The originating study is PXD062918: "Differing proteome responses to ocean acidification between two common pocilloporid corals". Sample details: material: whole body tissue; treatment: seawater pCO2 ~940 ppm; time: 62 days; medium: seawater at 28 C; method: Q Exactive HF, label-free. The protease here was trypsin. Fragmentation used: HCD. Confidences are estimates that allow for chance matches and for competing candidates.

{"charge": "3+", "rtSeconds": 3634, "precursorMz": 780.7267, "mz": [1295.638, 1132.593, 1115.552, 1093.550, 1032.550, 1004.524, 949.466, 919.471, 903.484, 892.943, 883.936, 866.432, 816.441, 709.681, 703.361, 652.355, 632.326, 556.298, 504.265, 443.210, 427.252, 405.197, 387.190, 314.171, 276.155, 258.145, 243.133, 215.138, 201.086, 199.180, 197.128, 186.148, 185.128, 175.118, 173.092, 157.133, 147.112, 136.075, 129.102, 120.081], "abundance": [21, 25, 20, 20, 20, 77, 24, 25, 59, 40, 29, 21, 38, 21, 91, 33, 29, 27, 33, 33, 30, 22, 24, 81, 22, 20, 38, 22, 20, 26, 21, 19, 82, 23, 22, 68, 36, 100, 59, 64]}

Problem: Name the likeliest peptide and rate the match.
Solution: {"ALELEPGSTFYQTSLAQVEEK": "99%"}

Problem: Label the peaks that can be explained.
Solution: imm(F) at 120.081, y1-H2O at 129.102, imm(Y) at 136.075, y1 at 147.112, a2 at 157.133, b2 at 185.128, internal LE-CO at 215.138, internal LE at 243.133, y2-H2O at 258.145, y2 at 276.155, b3 at 314.171, y3-H2O at 387.190, y3 at 405.197, b4 at 427.252, y4 at 504.265, b5 at 556.298, y5 at 632.326, y6 at 703.361, y7 at 816.441, y16-H2O^2 at 883.936, y16^2 at 892.943, y8 at 903.484, y9 at 1004.524, y10-NH3 at 1115.552, y10 at 1132.593, y11 at 1295.638

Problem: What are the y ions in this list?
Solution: y1, y2, y3, y4, y5, y6, y7, y8, y9, y10, y11 and y16.

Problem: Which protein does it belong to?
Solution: Small glutamine-rich tetratricopeptide repeat-containing protein beta (Sgtb, A0A2B4SFT7), residues 181 to 201.

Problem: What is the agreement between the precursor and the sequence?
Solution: The mass error is +2.1 ppm, as the calculated m/z is 780.7250.